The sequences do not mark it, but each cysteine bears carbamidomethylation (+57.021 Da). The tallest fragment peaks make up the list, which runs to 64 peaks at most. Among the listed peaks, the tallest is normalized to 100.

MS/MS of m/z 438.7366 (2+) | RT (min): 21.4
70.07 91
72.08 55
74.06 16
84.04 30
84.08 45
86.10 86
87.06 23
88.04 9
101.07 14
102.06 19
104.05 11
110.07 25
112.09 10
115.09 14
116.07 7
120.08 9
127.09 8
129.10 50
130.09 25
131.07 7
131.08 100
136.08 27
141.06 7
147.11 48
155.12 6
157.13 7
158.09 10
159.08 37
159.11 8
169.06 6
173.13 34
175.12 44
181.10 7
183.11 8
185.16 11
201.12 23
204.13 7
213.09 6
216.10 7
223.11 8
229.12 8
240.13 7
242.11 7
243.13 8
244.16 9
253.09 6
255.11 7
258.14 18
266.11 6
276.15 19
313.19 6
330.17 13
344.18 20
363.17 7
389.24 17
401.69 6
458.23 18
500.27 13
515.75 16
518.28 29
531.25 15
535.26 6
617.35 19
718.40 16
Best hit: SATVELEK
How sure: firm
Modified residues: none
Formula: C37H65N9O15
Explained intensity: 53%
Bond coverage: 6 of 7
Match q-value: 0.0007
Protein match: Microtubule-actin cross-linking factor 1, isoforms 6/7 (MACF1, O94854)
Position in protein: 2063-2070
Neutral mass: 875.459 Da
Peak annotations: 72.08 immonium V, 74.06 immonium T, 84.04 immonium E-H2O, 84.08 immonium K-NH3, 86.10 immonium L/I, 102.06 immonium E, 129.10 y1-H2O, 130.09 y1-NH3, 131.08 a2, 141.06 b2-H2O, 147.11 y1, 159.08 b2, 242.11 b3-H2O, 258.14 y2-H2O, 276.15 y2, 330.17 int(TVE), 389.24 y3, 500.27 y4-H2O, 518.28 y4, 617.35 y5, 718.40 y6

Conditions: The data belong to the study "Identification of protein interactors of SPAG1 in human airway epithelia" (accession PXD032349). Organism(s): Homo sapiens. The enzyme used for digestion was trypsin. MS/MS on Q Exactive HF, fragmentation by HCD.